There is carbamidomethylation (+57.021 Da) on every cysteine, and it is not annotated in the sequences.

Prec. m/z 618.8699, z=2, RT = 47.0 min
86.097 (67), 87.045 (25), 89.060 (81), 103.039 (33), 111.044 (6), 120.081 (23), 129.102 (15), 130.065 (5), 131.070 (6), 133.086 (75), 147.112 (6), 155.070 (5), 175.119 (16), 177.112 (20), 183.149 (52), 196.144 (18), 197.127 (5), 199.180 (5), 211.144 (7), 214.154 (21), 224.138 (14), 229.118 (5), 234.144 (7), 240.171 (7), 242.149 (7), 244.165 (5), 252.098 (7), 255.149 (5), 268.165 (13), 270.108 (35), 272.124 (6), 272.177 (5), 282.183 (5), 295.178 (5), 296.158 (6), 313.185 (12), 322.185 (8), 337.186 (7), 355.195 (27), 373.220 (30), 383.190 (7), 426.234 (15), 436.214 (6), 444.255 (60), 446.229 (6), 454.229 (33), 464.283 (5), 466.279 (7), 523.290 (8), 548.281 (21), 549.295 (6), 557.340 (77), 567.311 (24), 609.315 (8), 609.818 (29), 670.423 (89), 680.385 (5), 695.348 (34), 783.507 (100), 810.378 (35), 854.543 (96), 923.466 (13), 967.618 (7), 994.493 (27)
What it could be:
- DGPIALILAPTR (prob. 0.99)
PTMs: none
Calculated monoisotopic mass: 1235.7238 Da
Cleavages seen: 8 of 11
Order taken from the database: D1-P3, P10-T11
Peak annotations:
m/z 175.119: y1+
m/z 373.220: y3+
m/z 444.255: y4+
m/z 557.340: y5+
m/z 670.423: y6+
m/z 783.507: y7+
m/z 854.543: y8+
m/z 270.108: b3+
m/z 383.190: b4+
m/z 454.229: b5+
m/z 567.311: b6+
m/z 252.098: b3-H2O+
m/z 436.214: b5-H2O+
m/z 355.195: a4+
m/z 426.234: a5+
m/z 183.149: int. PI-CO
m/z 211.144: int. PI
m/z 268.165: int. GPI
m/z 282.183: int. PIA
m/z 86.097: L/I immonium

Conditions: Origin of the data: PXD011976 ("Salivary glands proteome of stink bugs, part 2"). The sample is from Nezara viridula. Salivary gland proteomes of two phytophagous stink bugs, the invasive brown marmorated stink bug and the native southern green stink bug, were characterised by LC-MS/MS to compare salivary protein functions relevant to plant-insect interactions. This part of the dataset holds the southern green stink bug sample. Experimental condition: material: salivary glands; sex and stage: mature female; extract: soluble protein extract, trypsin digest. The enzyme used for digestion was trypsin. The data come from Q Exactive Plus.